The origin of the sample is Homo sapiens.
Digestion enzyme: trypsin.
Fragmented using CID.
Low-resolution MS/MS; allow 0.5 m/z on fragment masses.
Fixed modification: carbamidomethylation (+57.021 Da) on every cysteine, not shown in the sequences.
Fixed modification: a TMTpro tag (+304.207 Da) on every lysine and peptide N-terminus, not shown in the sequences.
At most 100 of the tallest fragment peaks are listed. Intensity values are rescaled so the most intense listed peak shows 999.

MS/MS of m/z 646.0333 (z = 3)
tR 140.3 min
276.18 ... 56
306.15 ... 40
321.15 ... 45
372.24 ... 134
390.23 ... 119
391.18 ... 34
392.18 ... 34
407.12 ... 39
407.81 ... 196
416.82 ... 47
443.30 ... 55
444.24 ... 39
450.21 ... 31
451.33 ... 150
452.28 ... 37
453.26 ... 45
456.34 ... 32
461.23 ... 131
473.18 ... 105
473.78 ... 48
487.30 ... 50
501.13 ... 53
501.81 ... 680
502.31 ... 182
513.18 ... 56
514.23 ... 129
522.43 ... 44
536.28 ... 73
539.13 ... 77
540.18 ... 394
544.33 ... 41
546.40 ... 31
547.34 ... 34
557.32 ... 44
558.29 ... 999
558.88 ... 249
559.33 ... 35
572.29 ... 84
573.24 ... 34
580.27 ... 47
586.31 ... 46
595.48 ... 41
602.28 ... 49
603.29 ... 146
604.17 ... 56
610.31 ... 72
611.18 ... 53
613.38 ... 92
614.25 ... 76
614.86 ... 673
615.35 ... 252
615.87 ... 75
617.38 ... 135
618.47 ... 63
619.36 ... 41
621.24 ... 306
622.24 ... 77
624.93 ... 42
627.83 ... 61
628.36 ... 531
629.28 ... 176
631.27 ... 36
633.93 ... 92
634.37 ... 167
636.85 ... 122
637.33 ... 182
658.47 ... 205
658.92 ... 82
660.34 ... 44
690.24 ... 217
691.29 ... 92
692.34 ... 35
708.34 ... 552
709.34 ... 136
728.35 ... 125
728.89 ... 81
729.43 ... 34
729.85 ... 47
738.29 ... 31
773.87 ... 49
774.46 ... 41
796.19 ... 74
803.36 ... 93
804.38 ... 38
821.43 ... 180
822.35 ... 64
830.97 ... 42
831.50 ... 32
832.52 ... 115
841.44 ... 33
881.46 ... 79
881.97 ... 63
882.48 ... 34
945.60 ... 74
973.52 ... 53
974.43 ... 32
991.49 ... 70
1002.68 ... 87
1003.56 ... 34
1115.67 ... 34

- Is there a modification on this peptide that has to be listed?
  No reportable modification.

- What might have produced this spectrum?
  EILTALGLLSCANTR
P(correct): 99%

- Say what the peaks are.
  276.18,y_2 +TR
390.23,y_3 +N
461.23,y_4 +A
621.24,y_5 +C
708.34,y_6 +S
821.43,y_7 +L
991.49,y_9 +GL
547.34,b_2 +EI
660.34,b_3 +L
832.52,b_5 +TA
945.60,b_6 +L
1002.68,b_7 +G
501.81,b_7++
1115.67,b_8 +L
558.29,b_8++
614.86,b_9++ +L
658.47,b_10++ +S
372.24,y_3-H2O
603.29,y_5-H2O
690.24,y_6-H2O
391.18,y_3 isotope
604.17,y_5-H2O isotope
622.24,y_5 isotope
691.29,y_6-H2O isotope
709.34,y_6 isotope
822.35,y_7 isotope
1003.56,b_7 isotope

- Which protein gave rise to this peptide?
  ATP-binding cassette sub-family G member 1 (ABCG1, P45844), residues 199 to 213.

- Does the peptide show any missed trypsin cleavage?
  Zero missed sites.

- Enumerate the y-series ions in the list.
  y2, y3, y4, y5, y6, y7 and y9.